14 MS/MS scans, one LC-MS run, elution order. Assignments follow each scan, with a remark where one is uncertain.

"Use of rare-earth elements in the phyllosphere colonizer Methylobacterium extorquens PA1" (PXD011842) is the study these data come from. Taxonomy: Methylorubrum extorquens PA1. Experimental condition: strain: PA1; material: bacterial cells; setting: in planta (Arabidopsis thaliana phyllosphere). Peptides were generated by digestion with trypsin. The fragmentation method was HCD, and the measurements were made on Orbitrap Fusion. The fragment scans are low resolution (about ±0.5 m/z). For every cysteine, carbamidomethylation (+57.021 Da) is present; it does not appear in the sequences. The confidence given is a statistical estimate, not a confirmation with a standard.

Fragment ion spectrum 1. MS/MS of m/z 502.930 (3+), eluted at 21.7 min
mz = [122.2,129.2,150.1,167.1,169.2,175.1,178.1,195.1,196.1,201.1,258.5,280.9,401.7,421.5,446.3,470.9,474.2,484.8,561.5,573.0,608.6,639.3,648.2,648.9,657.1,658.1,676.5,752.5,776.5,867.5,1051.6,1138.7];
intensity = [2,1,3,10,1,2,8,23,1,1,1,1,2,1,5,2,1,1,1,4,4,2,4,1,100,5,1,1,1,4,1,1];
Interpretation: GHPAAQLRDDALSR 0.99
Mods: none
Bonds covered: 4 of 13
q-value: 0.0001
Annotated peaks:
y4 446.3
y10^2+ 573.0
y11^2+ +A 608.6
y12^2+ +P 657.1
b2 +GH 195.1
b2-NH3 178.1
a2 167.1

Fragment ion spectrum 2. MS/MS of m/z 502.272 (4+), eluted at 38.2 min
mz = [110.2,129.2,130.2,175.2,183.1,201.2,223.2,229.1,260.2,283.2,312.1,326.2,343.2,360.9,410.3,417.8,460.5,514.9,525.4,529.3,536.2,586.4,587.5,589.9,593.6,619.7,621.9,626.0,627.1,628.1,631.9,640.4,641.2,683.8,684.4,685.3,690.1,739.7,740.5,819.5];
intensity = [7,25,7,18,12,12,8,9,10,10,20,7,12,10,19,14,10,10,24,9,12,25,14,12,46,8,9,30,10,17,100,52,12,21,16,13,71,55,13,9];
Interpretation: LDGDKVVTEERIPLEHR 0.99
Mods: none
Bonds covered: 11 of 16
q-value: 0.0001
Annotated peaks:
y1 +R 175.2
y2 +H 312.1
y5^2+ +PLE 326.2
y8^2+ +ERI 525.4
y9^2+ +E 589.9
y10^2+ +T 640.4
y11^2+ +V 690.1
y12^2+ +V 739.7
y15^3+ +GDK 593.6
y16^3+ +D 631.9
b2 +LD 229.1
b5 +GDK 529.3
b6 +V 628.1
b11^2+ 621.9
a2 or b4^2+ 201.2
y11^3+ or y7^2+ 460.5
y13^3+ or y4-H2O 536.2
imm H 110.2

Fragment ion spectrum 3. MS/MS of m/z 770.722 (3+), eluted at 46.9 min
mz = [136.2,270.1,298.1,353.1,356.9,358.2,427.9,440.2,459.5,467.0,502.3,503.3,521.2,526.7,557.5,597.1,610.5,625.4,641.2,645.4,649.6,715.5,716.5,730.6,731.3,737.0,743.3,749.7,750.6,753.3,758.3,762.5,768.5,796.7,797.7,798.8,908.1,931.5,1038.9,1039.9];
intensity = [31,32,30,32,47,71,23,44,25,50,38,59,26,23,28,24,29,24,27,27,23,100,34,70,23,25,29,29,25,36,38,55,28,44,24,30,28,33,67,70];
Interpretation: RLGIPCVPGSEGGVTDPDEAKR 0.90
Mods: only the fixed ones
Bonds covered: 7 of 21
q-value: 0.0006
Annotated peaks:
y4 503.3
y6 +PD 715.5
y6^2+ 358.2
y8 +TD 931.5
y15^2+ 758.3
b2 +RL 270.1
b4 +GI 440.2
b7 +PCV 796.7
b13^2+ 641.2
a7 768.5
b16^2+ or y16-H2O^2+ 798.8
y6 M+1 716.5
b7 M+1 797.7

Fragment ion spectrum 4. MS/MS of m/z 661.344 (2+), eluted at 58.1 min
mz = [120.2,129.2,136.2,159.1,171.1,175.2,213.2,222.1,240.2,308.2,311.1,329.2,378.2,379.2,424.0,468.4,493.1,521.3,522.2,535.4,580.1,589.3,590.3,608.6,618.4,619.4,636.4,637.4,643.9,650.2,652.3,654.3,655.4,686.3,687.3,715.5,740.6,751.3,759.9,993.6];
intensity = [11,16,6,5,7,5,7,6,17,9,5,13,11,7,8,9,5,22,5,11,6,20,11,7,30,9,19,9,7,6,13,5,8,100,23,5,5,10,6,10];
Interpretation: EKAPPLPPGGPDF 0.90
Mods: none
Bonds covered: 5 of 12
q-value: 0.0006
Annotated peaks:
y3 +PDF 378.2
y6 +PGG 589.3
y7 +P 686.3
y10 +PPL 993.6
b3 +EKA 329.2
b6 +PPL 636.4
b11^2+ 521.3
b2-H2O 240.2
b3-H2O 311.1
b6-H2O 618.4
b7-H2O 715.5
p-H2O^2+ 652.3
imm F 120.2
b6 M+1 637.4
y7 M+1 687.3

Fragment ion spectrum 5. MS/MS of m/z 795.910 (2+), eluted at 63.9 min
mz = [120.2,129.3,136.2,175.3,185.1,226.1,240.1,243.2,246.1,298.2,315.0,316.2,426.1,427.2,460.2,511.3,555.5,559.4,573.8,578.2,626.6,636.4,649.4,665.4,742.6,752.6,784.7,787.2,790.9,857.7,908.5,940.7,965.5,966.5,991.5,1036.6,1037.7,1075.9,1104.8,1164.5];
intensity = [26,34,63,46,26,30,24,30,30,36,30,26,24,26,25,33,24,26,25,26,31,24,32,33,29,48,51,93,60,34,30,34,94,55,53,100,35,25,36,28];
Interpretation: LALEQAGADYVDVAR 0.99
Mods: none
Bonds covered: 10 of 14
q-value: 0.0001
Annotated peaks:
y1 +R 175.3
y2 +A 246.1
y4 +DV 460.2
y5 +V 559.4
y8 +ADY 908.5
y9 +G 965.5
y10 +A 1036.6
y11 +Q 1164.5
b2 +LA 185.1
b3 +L 298.2
b4 +E 427.2
b5 +Q 555.5
b6 +A 626.6
y11-H2O^2+ 573.8
b7-H2O 665.4
p-H2O^2+ 787.2
imm Y 136.2
y9 M+1 966.5
y10 M+1 1037.7

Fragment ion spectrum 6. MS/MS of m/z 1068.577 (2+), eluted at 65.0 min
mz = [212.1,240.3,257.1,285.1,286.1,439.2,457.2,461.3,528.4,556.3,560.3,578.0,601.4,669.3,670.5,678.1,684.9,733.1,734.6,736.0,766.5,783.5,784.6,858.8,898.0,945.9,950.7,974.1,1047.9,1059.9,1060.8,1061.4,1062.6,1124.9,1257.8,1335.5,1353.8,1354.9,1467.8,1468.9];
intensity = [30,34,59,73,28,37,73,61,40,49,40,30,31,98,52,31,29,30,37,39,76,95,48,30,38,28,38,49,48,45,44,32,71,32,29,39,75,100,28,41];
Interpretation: HFTAVINPPQSSILAVGAGEK 0.90
Mods: none
Bonds covered: 7 of 20
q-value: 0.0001
Annotated peaks:
y5 461.3
y6 +V 560.3
y14 1353.8
y15 +N 1467.8
y15^2+ 734.6
b2 +HF 285.1
b4 +TA 457.2
b5 +V 556.3
b6 +I 669.3
b7 +N 783.5
b4-H2O 439.2
a2 257.1
p-H2O^2+ 1059.9
b6 M+1 670.5
b7 M+1 784.6

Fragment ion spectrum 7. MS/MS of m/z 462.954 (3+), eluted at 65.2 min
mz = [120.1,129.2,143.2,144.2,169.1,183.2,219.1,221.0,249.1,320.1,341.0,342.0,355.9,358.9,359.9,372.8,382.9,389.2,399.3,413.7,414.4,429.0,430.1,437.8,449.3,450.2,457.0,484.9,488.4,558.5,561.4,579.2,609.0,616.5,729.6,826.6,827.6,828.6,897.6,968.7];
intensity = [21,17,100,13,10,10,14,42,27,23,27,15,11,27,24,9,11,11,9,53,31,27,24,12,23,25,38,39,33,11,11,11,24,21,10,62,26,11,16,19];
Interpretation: GITFAAPLKVTLR 0.99
Mods: none
Bonds covered: 9 of 12
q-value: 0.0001
Annotated peaks:
y3 +TLR 389.2
y4 +V 488.4
y5 +K 616.5
y6 +L 729.6
y7 +P 826.6
y7^2+ 413.7
y8 +A 897.6
y8^2+ 449.3
y9 +A 968.7
y9^2+ 484.9
y10^2+ +F 558.5
y10^3+ 372.8
y11^2+ +T 609.0
b6 561.4
a2 143.2
p-H2O^3+ 457.0
imm F 120.1
y7 M+1 827.6

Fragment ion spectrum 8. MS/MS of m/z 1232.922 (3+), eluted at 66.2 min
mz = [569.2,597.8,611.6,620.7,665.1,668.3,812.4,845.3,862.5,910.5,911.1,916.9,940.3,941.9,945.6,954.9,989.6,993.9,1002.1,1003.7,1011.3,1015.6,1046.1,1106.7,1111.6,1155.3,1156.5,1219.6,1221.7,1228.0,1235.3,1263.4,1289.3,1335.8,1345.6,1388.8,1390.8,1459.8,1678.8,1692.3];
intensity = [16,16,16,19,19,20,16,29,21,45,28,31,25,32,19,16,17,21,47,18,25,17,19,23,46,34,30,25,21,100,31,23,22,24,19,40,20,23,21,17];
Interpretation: FDRVYGQQQVMAHQMSISMAQSYAQSGPNPALR 0.60
Annotated peaks:
y13 1388.8
y14 +A 1459.8
b10 1221.7
b10^2+ 611.6
b14^2+ 845.3
b15^2+ +M 910.5
b20^2+ 1155.3

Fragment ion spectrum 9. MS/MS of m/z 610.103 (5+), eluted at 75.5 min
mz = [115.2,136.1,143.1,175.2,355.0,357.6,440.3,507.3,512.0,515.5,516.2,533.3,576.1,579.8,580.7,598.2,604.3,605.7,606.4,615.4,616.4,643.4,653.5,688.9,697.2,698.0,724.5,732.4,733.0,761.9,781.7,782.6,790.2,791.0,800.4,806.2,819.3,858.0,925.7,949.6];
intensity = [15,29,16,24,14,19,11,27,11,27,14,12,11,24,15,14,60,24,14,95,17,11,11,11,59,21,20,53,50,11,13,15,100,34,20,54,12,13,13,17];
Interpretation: AAMDSGVAGRPVENIDAYAESLDRFVHR 0.90
Mods: none
Bonds covered: 10 of 27
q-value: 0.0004
Annotated peaks:
y1 +R 175.2
y8^2+ 515.5
y9^2+ +E 579.8
y10^2+ +A 615.4
y11^2+ +Y 697.2
y13^2+ +DA 790.2
y23^3+ 858.0
b2 +AA 143.1
b6 533.3
b11^2+ 507.3
a7 604.3
y12^2+ or a9 732.4
imm Y 136.1

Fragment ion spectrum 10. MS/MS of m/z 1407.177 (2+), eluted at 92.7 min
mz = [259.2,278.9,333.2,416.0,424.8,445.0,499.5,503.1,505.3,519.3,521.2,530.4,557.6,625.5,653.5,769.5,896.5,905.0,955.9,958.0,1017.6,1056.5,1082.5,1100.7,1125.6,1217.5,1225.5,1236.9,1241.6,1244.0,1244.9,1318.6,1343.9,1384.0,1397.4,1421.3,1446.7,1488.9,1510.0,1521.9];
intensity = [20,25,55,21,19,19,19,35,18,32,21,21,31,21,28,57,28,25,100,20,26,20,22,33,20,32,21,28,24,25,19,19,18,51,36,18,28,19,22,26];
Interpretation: LLDTNLPDSQEVESFAVGESYSVTGR 0.90
Mods: none
Bonds covered: 8 of 25
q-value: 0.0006
Annotated peaks:
y3 +TGR 333.2
y5 +SV 519.3
y7 +SY 769.5
y9 +GE 955.9
y11 +AV 1125.6
y14 +ESF 1488.9
y23^2+ 1236.9
b5 557.6
b6-NH3 653.5

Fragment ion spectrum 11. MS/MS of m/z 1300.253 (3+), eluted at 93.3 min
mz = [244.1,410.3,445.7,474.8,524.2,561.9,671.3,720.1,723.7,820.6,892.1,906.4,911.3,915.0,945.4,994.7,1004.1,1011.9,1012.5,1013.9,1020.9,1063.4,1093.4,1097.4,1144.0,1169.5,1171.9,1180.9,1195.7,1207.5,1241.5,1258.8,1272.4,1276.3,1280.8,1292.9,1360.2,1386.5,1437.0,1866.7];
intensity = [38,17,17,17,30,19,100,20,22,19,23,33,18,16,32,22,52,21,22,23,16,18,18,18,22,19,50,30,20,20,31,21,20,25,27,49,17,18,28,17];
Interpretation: [Gln->pyro-Glu]-QGIQNFSADEADEVAGKDPDYSSADLSTAIEQGDFPK 0.90
Mods: cyclisation to pyroglutamate on the N-terminus
Bonds covered: 8 of 36
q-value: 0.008
Annotated peaks:
y2 +PK 244.1
y7 820.6
y9 +AI 1004.1
y17^2+ 915.0
y19^2+ +PD 1020.9
b4 410.3
b5 +N 524.2
b6 +F 671.3
y19-H2O^2+ 1011.9
b12-H2O 1241.5
b23-H2O^2+ 1195.7

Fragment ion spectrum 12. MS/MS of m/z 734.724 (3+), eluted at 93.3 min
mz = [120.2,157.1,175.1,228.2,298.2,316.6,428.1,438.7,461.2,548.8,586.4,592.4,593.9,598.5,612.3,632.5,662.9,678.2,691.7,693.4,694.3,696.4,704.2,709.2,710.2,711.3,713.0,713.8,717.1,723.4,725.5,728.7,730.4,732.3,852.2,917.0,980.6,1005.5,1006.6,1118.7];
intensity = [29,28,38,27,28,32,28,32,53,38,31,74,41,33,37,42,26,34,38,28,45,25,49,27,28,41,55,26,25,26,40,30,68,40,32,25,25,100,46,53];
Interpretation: TTIATAAVQNLLGGDALMQASR 0.90
Mods: none
Bonds covered: 6 of 21
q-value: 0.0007
Annotated peaks:
y1 +R 175.1
y4 +QAS 461.2
y5 +M 592.4
y10 1005.5
y11 +L 1118.7
b15^2+ 713.8
y1-H2O 157.1
b3-H2O 298.2
y10 M+1 1006.6

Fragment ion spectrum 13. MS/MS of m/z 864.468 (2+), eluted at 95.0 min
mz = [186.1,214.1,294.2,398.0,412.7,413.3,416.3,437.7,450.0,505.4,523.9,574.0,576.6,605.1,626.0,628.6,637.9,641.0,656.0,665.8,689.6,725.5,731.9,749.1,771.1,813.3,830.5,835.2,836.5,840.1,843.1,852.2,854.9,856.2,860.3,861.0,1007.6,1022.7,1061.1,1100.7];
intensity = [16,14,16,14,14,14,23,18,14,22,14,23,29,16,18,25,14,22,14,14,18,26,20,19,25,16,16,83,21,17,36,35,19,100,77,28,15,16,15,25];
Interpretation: NVSDLVVETLQQAGVR 0.90
Mods: none
Bonds covered: 3 of 15
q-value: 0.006
Annotated peaks:
y10 1100.7
b2 +NV 214.1
b4 +SD 416.3
b6 +LV 628.6
a2 186.1

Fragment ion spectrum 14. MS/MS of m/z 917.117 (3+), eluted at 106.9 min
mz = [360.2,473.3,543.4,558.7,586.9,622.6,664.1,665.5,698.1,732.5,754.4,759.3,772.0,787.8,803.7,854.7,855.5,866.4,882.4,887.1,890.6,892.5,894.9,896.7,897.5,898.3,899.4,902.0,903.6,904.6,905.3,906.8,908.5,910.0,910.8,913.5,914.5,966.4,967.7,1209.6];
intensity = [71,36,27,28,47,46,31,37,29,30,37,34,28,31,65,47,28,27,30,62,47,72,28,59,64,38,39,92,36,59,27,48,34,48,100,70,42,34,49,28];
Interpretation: WALATDDVADGGAALLQDYACVLGQR 0.90
Mods: only the fixed ones
Bonds covered: 7 of 25
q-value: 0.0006
Annotated peaks:
y3 +GQR 360.2
y4 +L 473.3
y6 +CV 732.5
y8 +YA 966.4
y10 +QD 1209.6
b5 543.4
b13^2+ 622.6
b18^2+ 892.5
y17-H2O^2+ 894.9